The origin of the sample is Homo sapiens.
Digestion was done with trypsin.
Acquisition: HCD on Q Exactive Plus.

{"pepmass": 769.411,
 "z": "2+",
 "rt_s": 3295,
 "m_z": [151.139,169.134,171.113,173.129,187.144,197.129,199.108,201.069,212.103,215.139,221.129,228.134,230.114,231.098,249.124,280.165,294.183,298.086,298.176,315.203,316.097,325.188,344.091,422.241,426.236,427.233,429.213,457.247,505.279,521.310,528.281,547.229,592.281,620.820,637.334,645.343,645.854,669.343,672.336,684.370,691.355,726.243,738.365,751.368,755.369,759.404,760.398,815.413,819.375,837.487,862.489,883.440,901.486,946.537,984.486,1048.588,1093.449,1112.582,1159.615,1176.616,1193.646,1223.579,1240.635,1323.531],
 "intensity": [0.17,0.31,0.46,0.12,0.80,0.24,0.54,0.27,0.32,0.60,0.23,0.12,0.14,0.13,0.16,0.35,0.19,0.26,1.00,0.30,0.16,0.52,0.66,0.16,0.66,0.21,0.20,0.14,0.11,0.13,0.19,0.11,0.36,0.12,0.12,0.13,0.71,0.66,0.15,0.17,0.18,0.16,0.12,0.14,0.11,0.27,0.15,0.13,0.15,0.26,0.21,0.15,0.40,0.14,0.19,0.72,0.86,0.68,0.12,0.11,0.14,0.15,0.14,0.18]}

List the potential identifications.
- TPVQPNPIVYM(ox)MK(+4), probability 0.98

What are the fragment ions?
mz,ion
151.14,y1+
429.21,y3+
592.28,y4+
691.36,y5+
901.49,y7+
1112.58,y9+
1240.64,y10+
620.82,y10++
199.11,b2+
298.18,b3+
426.24,b4+
637.33,b6+
946.54,b9+
528.28,y4-CH4SO+
837.49,y7-CH4SO+
1048.59,y9-CH4SO+
280.17,b3-H2O+
505.28,b5-H2O+
171.11,a2+
760.40,precursor-H2O++
325.19,PVQ internal
422.24,PVQP internal
521.31,PNPIV internal
684.37,PNPIVY internal

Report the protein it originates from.
NADH dehydrogenase [ubiquinone] 1 beta subcomplex subunit 10 (NDUFB10, O96000), residues 17 to 29.